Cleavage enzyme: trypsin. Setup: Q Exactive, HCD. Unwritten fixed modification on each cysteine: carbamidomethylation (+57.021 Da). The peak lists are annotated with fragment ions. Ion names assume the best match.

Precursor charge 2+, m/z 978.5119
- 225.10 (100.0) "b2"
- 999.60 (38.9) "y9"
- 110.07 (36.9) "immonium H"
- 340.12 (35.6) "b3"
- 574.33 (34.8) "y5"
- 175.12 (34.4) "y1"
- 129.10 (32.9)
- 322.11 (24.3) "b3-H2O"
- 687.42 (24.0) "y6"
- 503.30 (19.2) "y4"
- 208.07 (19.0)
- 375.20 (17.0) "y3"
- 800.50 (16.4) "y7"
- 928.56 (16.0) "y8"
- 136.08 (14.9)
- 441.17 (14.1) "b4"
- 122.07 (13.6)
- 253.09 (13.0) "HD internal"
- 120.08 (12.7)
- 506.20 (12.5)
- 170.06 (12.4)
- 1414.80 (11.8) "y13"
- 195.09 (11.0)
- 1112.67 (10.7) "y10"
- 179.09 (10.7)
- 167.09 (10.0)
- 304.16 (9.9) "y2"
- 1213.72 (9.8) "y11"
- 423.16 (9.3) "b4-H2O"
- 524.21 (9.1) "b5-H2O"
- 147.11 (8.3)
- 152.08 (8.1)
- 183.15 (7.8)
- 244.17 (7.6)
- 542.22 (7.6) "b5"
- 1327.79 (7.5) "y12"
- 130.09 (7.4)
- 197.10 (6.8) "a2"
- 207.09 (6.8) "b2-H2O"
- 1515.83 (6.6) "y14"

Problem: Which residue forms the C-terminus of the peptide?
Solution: The residue is arginine (R).

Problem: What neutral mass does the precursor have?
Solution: Neutral mass = 2 × (m/z − 1.00728) = 1955.009 Da.

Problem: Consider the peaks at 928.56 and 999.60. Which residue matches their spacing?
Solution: The match is alanine (A): gap 71.04, residue mass 71.04.

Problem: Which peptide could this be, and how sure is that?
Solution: SHDTTSNTLAQLLAKAER
Match confidence: near certain, 99%

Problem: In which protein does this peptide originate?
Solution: Caveolae-associated protein 3 (CAVIN3, Q969G5), residues 70 to 87.

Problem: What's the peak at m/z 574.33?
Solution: m/z 574.33 corresponds to y5, i.e. the last 5 residues (AKAER), charge 1+.